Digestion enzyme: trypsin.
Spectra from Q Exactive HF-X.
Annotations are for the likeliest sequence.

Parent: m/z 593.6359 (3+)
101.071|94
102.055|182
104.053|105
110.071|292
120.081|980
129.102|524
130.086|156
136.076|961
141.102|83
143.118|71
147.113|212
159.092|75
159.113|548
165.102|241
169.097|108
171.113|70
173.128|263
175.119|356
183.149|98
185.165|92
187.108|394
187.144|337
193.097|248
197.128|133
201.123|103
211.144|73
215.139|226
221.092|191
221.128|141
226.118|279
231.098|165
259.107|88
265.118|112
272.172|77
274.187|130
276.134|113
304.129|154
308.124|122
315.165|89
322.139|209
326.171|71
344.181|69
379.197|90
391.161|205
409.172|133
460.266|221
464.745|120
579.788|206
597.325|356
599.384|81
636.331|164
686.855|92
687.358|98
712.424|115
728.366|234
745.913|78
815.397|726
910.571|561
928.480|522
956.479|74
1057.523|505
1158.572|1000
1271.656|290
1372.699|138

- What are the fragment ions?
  [(175.119, "y1 +R"), (274.187, "y2 +V"), (460.266, "y3 +W"), (597.325, "y4 +H"), (728.366, "y5 +M"), (815.397, "y6 +S"), (928.480, "y7 +L"), (464.745, "y7++"), (1057.523, "y8 +E"), (1158.572, "y9 +T"), (579.788, "y9++"), (1271.656, "y10 +L"), (636.331, "y10++"), (1372.699, "y11 +T"), (686.855, "y11++"), (187.108, "b2 +VS"), (169.097, "b2-H2O"), (226.118, "b3-H2O"), (159.113, "a2"), (173.128, "int(LS-CO)"), (187.144, "int(TL-CO)"), (193.097, "int(GY-CO)"), (197.128, "int(TL-H2O)"), (201.123, "int(LS)"), (215.139, "int(TL)"), (221.092, "int(GY)"), (231.098, "int(TE)"), (265.118, "int(YT)"), (304.129, "int(GYT-H2O)"), (308.124, "int(SGY)"), (322.139, "int(GYT)"), (326.171, "int(LTE-H2O)"), (344.181, "int(LTE)"), (409.172, "int(SGYT)"), (102.055, "E immonium"), (104.053, "M immonium"), (110.071, "H immonium"), (136.076, "Y immonium"), (159.092, "W immonium"), (687.358, "y11++ 13C")]

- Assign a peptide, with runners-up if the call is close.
  VSGYTLTELSMHWVR [0.99]